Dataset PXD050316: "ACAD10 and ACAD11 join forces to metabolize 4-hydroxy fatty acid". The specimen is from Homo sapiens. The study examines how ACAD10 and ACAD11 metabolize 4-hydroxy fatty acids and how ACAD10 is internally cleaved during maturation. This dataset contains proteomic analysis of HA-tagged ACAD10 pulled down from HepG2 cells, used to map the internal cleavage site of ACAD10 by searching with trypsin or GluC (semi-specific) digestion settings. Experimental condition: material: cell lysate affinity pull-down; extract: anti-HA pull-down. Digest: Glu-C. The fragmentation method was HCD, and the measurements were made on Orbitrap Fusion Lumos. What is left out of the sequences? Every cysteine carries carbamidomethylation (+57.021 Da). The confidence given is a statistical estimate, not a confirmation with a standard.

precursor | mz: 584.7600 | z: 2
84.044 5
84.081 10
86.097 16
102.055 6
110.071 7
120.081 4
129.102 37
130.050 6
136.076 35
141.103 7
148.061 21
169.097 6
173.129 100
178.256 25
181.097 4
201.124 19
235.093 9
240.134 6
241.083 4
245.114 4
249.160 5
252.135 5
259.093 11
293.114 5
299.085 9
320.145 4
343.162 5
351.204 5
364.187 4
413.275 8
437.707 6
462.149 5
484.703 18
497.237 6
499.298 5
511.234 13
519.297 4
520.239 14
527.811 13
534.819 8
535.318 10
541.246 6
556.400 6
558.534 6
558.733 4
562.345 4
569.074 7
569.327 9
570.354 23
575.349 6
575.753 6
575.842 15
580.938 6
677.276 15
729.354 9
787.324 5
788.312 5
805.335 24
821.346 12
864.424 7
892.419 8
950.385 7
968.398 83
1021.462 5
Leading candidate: SLYQSKYEE with a sodium ion in place of a proton (+21.982 Da) (unlocalised), highly likely
From protein: Keratin, type II cytoskeletal 1 (KRT1, P04264)
Residues: 371-379
Annotated peaks: 173.129 a2, 968.398 y7, 136.076 imm(Y), 805.335 y6, 148.061 y1, 201.124 b2, 484.703 y7++, 86.097 imm(L/I), 677.276 y5, 511.234 b8++, 84.081 imm(K-NH3), 299.085 y2, 950.385 y7-H2O, 102.055 imm(E), 575.753 prec-H2O++, 541.246 y8++, 130.050 y1-H2O, 1021.462 b8, 787.324 y6-H2O, 84.044 imm(E-H2O), 462.149 y3, 788.312 y6-NH3, 364.187 b3